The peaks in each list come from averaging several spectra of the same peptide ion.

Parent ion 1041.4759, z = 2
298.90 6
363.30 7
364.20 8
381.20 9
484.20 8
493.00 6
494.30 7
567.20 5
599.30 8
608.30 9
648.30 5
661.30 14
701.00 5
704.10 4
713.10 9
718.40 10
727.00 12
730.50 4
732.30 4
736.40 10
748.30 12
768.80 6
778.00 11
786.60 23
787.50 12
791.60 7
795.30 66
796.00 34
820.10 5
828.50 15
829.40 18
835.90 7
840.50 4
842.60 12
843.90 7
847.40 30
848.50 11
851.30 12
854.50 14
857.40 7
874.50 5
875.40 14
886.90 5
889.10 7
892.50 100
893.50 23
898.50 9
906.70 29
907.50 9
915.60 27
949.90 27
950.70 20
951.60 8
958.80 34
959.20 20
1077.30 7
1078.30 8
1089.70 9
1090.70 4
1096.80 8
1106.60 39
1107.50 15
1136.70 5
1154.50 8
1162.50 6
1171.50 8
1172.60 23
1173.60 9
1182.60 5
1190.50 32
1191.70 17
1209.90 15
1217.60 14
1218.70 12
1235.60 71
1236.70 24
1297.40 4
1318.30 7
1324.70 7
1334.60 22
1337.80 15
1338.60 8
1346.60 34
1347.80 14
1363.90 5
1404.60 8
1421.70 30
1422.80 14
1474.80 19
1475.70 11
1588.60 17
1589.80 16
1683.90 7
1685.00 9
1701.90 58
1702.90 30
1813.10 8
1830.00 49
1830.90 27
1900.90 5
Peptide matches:
- DDFDPASVETLRQNLQSM(ox) - confident, 99%
Mods: oxidation on M18; Chemical formula: C86H136N24O34S; Explained intensity: 64%; Cleavages seen: 13 of 17; Organism: Schizosaccharomyces pombe; Residues the ladder does not order: D1-D4, P5-A6
Assigned peaks: y3-H2O (363.30), y3-NH3 (364.20), y3 (381.20), b4 (493.00), y4 (494.30), y5 (608.30), b6 (661.30), y6-H2O (718.40), b7-H2O (730.50), y6 (736.40), b7 (748.30), y14^2 or b14^2 (795.30), b8-H2O (829.40), b8 (847.40), b8 iso1 (848.50), y7-H2O (874.50), y7-NH3 (875.40), y7 (892.50), y7 iso1 (893.50), b16^2 (915.60), b17^2 (959.20), b10 (1077.30), y9 (1106.60), y9 iso1 (1107.50), a11 (1162.50), b11-H2O (1172.60), b11-H2O iso1 (1173.60), b11 (1190.50), b11 iso1 (1191.70), y10-H2O (1217.60), y10-H2O iso1 (1218.70), y10 (1235.60), y10 iso1 (1236.70), y11 (1334.60), b12 (1346.60), y12-NH3 (1404.60), y12 (1421.70), y12 iso1 (1422.80), b13 (1474.80), b13 iso1 (1475.70), b14 (1588.60), b15-H2O (1683.90), b15 (1701.90), b15 iso1 (1702.90), b16 (1830.00), b16 iso1 (1830.90)

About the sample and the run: Source organism: Schizosaccharomyces pombe. Tandem mass spectra were obtained by CID. The fragment scans are low resolution (about ±0.5 m/z).